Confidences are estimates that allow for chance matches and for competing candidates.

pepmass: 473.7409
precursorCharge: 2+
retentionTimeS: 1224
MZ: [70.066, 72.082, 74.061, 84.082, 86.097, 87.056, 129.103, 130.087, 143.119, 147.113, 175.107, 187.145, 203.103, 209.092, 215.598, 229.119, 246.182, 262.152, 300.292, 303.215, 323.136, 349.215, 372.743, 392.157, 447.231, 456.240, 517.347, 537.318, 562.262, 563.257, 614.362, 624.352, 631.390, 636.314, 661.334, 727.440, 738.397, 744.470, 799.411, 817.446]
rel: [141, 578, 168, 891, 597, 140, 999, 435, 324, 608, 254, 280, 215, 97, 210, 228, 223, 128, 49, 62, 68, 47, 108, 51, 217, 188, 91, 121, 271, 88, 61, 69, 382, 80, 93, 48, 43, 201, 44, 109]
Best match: (pyro)-QPNSAYRK
How sure: very high, 99%
Mods: cyclisation to pyroglutamate on the N-terminus
Formula: C41H63N13O13
Monoisotopic mass: 945.4668 Da
Mass error: +0.4 ppm
Cleavages seen: 5 of 7
Source protein: 40S ribosomal protein S23, putative (PF3D7_0306900, O97248)
Precursor neutral mass: 945.467 Da
Order not shown by the fragments: Q1-P2, A5-Y6
Ion assignments: 70.066 is imm. P, 84.082 is imm. K-NH3, 87.056 is imm. N, 129.103 is y(1)-H2O, 130.087 is y(1)-NH3, 147.113 is y(1), 209.092 is b(2), 303.215 is y(2), 323.136 is b(3), 392.157 is b(4)-H2O, 537.318 is y(4), 624.352 is y(5), 738.397 is y(6), 817.446 is y(7)-H2O

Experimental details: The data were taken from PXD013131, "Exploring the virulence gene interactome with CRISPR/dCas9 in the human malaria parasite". organism=Plasmodium falciparum 3D7. The sample: strain: 3D7. Peptides were generated by digestion with trypsin. For these measurements the instrument was Q Exactive HF-X and fragmentation was done by HCD.